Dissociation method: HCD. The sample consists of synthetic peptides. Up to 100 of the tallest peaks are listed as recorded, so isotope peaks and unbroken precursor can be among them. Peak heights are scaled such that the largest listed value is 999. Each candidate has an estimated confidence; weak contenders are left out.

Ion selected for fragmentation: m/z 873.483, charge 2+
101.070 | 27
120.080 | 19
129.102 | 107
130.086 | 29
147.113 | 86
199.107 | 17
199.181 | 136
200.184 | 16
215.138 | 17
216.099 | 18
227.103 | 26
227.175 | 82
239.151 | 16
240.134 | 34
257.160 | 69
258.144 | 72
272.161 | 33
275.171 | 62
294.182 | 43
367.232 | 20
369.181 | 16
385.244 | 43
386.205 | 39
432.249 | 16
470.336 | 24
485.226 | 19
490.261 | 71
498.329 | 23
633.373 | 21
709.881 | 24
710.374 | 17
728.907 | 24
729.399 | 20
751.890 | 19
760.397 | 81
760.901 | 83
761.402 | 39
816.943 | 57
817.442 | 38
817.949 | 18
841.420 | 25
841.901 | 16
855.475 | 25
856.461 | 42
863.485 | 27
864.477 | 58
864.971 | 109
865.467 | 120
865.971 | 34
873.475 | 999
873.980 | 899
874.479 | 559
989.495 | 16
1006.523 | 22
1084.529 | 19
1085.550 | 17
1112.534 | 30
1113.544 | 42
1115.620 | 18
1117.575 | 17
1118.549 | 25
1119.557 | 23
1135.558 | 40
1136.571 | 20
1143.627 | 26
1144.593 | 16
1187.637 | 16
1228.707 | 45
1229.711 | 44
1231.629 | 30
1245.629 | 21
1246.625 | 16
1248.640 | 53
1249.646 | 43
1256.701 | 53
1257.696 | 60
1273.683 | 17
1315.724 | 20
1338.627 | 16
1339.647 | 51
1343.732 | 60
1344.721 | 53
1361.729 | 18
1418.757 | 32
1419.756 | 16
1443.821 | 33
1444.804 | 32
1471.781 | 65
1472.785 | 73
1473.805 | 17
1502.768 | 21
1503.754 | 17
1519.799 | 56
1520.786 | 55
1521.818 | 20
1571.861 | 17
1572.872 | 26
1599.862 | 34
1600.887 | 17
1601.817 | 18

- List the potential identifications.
  ILTGLLERC(cam)SLSQQK (0.99)

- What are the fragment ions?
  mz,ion
199.18,a_2
865.47,prec-NH3²⁺ 13C
864.97,prec-NH3²⁺
129.10,y_1-H2O
147.11,y_1
760.90,y_13²⁺ 13C
227.18,b_2
760.40,y_13²⁺
1472.79,b_13 13C
258.14,y_2-NH3
490.26,y_4
257.16,y_2-H2O
1471.78,b_13
275.17,y_2
1257.70,b_11 13C
1343.73,b_12
864.48,prec-H2O²⁺
816.94,y_14²⁺
1519.80,y_13
1256.70,b_11
1248.64,y_10
1228.71,a_11
1229.71,a_11 13C
1249.65,y_10 13C
385.24,b_4
1135.56,y_9
386.21,y_3-NH3
761.40,y_13²⁺ 13C2
817.44,y_14²⁺ 13C
1599.86,b_14
865.97,prec-NH3²⁺ 13C2
272.16,internal LTG
1418.76,y_12
1231.63,y_10-NH3
130.09,y_1-NH3
101.07,immonium Q
1572.87,a_14 13C
1143.63,b_10
1118.55,y_9-NH3
470.34,a_5
709.88,y_12²⁺
498.33,b_5
1119.56,y_9-NH3 13C
1006.52,y_8
1502.77,y_13-NH3
367.23,b_4-H2O
1136.57,y_9 13C
751.89,y_13-NH3²⁺
1361.73,y_11
817.95,y_14²⁺ 13C2
1115.62,a_10
216.10,internal SQ
1571.86,a_14
215.14,internal LT
200.18,a_2 13C
989.50,y_8-NH3
1419.76,y_12 13C

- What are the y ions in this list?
  y1, y2, y4, y8, y9, y10, y11, y12, y13 and y14.

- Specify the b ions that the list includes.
  b2, b4, b5, b10, b11, b12, b13 and b14.

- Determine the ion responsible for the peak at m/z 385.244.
  mz=385.244; ion=b_4; description=the first 4 residues (ILTG), charge 1+